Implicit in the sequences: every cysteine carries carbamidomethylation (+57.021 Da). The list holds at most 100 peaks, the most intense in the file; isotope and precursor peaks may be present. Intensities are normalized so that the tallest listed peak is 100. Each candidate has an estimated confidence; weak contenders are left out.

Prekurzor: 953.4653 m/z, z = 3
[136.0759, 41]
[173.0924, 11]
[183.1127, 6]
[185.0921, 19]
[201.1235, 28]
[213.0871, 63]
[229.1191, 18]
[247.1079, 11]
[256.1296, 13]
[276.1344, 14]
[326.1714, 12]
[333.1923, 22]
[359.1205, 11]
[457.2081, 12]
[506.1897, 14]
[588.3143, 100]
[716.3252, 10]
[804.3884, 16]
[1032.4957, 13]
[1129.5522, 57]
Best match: EVYTATSIFQDDFVIPDISEPGTWK
P(correct): 90%
PTMs: none | Molecular formula: C132H192N28O43 | Theoretical neutral mass: 2857.3698 Da | Mass error: +1.5 ppm | Bonds covered: 6 of 24 | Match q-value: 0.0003 | Protein: C4a anaphylatoxin (LOC100059239, A0A9L0R7H5) | Residues: 190-214 | Residues whose order the peaks leave open: E1-V2, Y3-I15, D17-I18, S19-E20, P21-T23, W24-K25
Fragment matches: y2 +WK 333.1923 | y5 +PGT 588.3143 | y7 +SE 804.3884 | y9 +DI 1032.4957 | y10 +P 1129.5522 | b2 +EV 229.1191 | a2 201.1235 | int TA 173.0924 | int PD-CO 185.0921 | int PD 213.0871 | int PGT 256.1296 | int FQ 276.1344 | int IPD 326.1714 | int QDD 359.1205 | int FQDD 506.1897 | imm. Y 136.0759

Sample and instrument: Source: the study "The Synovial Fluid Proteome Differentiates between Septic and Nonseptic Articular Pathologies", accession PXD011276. Sample source (organism): Equus caballus. The sample: material: synovial fluid; health: healthy; collection: post mortem, abattoir; extract: ProteoMiner low-abundance protein enrichment, on-bead tryptic digest. The digest was prepared with trypsin. For these measurements the instrument was Q Exactive.